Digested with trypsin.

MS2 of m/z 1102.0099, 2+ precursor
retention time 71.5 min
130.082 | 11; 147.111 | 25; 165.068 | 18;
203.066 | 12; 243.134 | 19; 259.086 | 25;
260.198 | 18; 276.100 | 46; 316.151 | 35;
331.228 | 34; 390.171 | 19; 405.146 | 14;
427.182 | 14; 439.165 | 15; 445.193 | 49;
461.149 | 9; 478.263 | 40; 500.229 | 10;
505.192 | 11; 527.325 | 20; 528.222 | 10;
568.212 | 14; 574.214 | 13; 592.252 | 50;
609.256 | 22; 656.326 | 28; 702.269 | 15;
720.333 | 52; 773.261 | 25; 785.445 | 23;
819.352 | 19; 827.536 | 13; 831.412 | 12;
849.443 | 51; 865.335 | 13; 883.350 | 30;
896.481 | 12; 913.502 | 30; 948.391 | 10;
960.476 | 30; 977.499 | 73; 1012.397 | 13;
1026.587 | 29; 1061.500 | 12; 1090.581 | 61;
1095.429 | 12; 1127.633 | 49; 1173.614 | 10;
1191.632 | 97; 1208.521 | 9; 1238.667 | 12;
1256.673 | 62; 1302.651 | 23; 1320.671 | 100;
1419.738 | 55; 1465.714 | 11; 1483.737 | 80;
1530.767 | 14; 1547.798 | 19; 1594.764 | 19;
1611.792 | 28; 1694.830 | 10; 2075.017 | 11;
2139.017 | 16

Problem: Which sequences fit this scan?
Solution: {"SDLEM[+15.9949]QYETLQEELM[+15.9949]ALK": 0.99}

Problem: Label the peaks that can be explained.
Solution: 1320.671: y11, 1191.632: y10, 1483.737: y12, 977.499: y8, 1256.673: y11-CH4SO, 1090.581: y9, 1419.738: y12-CH4SO, 849.443: y7, 1127.633: y10-CH4SO, 445.193: b4, 276.100: int M[+15.9949]Q, 316.151: b3, 883.350: b7, 960.476: y8-NH3, 913.502: y8-CH4SO, 1026.587: y9-CH4SO, 1611.792: y13, 147.111: y1, 1302.651: y11-H2O, 785.445: y7-CH4SO, 390.171: int LEM[+15.9949], 1594.764: y13-NH3, 819.352: b7-CH4SO, 243.134: int LE, 1547.798: y13-CH4SO, 260.198: y2, 439.165: int M[+15.9949]QY, 568.212: int EM[+15.9949]QY, 427.182: b4-H2O, 405.146: int EM[+15.9949]Q, 865.335: b7-H2O, 1012.397: b8, 574.214: b5-H2O, 203.066: b2, 1095.429: b9-H2O, 1465.714: y12-H2O, 1694.830: y14-CH4SO, 1173.614: y10-H2O, 948.391: b8-CH4SO, 1208.521: b10-H2O

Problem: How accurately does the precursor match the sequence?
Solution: We calculate m/z 1102.0109, so the error is -0.9 ppm.

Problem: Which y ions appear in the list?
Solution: y1, y2, y7, y8, y9, y10, y11, y12 and y13.

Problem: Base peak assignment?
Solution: m/z: 1320.671 | Ion: y11 | Description: the last 11 residues (ETLQEELMALK), charge 1+